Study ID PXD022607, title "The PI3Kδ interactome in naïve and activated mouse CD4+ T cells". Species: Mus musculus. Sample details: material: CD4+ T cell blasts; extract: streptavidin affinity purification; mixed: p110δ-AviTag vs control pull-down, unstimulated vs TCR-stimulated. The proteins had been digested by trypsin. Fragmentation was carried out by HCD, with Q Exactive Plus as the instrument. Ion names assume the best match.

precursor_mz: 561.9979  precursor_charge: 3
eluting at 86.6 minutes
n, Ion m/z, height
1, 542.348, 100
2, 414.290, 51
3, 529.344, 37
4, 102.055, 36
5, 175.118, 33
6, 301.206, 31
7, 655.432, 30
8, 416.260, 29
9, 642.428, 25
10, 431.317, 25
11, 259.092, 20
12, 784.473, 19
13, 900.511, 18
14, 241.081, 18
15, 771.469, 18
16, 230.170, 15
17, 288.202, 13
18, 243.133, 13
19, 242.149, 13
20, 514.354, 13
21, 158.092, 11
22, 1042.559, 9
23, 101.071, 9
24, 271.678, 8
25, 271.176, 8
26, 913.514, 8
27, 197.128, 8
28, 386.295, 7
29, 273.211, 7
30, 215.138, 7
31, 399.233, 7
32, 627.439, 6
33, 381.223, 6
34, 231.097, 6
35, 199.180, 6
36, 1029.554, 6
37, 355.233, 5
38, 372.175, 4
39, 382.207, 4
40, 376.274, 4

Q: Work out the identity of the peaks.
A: 175.12 y1 +R | 288.20 y2 +L | 416.26 y3 +Q | 529.34 y4 +I | 642.43 y5 +L | 771.47 y6 +E | 900.51 y7 +E | 1029.55 y8 +E | 301.21 b1 +[TMT6plex]-A | 414.29 b2 +L | 542.35 b3 +Q | 655.43 b4 +L | 784.47 b5 +E | 913.51 b6 +E | 1042.56 b7 +E | 158.09 y1-NH3 | 271.18 y2-NH3 | 399.23 y3-NH3 | 273.21 a1 | 386.30 a2 | 514.35 a3 | 627.44 a4 | 215.14 internal LE-CO | 231.10 internal EE-CO | 241.08 internal EE-H2O | 242.15 internal LQ | 243.13 internal LE | 259.09 internal EE | 355.23 internal LQL | 372.18 internal LEE | 101.07 immonium Q | 102.06 immonium E | 230.17 intact tag

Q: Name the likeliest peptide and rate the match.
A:
#1 [TMT6plex]-ALQLEEELIQLR (99%)

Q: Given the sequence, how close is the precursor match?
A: Error -3.0 ppm vs. calculated m/z 561.9996.